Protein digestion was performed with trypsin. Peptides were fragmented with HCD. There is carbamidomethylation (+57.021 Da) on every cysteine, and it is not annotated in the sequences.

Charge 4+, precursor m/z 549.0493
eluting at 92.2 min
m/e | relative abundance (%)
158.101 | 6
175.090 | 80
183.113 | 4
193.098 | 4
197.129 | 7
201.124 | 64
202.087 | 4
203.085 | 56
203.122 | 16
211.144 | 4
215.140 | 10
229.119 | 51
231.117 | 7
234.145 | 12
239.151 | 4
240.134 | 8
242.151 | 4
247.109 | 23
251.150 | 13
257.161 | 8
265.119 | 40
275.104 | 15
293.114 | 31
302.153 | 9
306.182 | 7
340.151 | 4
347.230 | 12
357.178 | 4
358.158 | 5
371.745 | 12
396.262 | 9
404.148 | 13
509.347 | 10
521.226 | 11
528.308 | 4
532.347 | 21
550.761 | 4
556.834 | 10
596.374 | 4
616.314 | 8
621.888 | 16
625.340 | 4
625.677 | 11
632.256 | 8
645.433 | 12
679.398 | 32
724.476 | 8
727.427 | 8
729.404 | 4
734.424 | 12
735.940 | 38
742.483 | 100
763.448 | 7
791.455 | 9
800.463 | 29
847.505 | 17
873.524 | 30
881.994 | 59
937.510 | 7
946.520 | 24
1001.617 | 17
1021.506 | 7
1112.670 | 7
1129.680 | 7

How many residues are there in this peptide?
19 residues long.

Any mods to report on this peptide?
No modifications to list.

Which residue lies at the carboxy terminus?
Lysine, i.e. K.

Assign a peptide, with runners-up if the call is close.
AMVEYEIDLQKMPLGKLSK (prob. 99%)

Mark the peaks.
| m/z | ion |
|---|---|
| 175.090 | a2 |
| 183.113 | int LS-H2O |
| 201.124 | int LS |
| 203.085 | b2 |
| 203.122 | int MV-CO |
| 211.144 | int PL |
| 229.119 | int VE |
| 231.117 | int MV |
| 234.145 | y2 |
| 242.151 | int LQ |
| 257.161 | int QK |
| 265.119 | int EY-CO |
| 275.104 | int EY-H2O |
| 293.114 | int EY |
| 302.153 | b3 |
| 347.230 | y3 |
| 357.178 | int DLQ |
| 371.745 | y7 2+ |
| 396.262 | int PLGK |
| 509.347 | int PLGKL |
| 521.226 | int VEYE |
| 532.347 | y5 |
| 556.834 | y10-NH3 2+ |
| 596.374 | int PLGKLS |
| 621.888 | y11 2+ |
| 645.433 | y6 |
| 679.398 | y12 2+ |
| 724.476 | y7-H2O |
| 727.427 | y13-NH3 2+ |
| 735.940 | y13 2+ |
| 742.483 | y7 |
| 791.455 | y14-H2O 2+ |
| 800.463 | y14 2+ |
| 873.524 | y8 |
| 881.994 | y15 2+ |
| 937.510 | y16-H2O 2+ |
| 946.520 | y16 2+ |
| 1001.617 | y9 |
| 1129.680 | y10 |

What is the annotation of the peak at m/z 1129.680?
It is y10 at m/z 1129.680: the last 10 residues (QKMPLGKLSK), charge 1+.

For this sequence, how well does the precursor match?
With a calculated m/z of 549.0469, the error comes to +4.4 ppm.

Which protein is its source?
Poly [ADP-ribose] polymerase 1 (PARP1, P09874), residues 685 to 703.

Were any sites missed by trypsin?
The enzyme failed to cut after K11 and K16, giving a count of 2.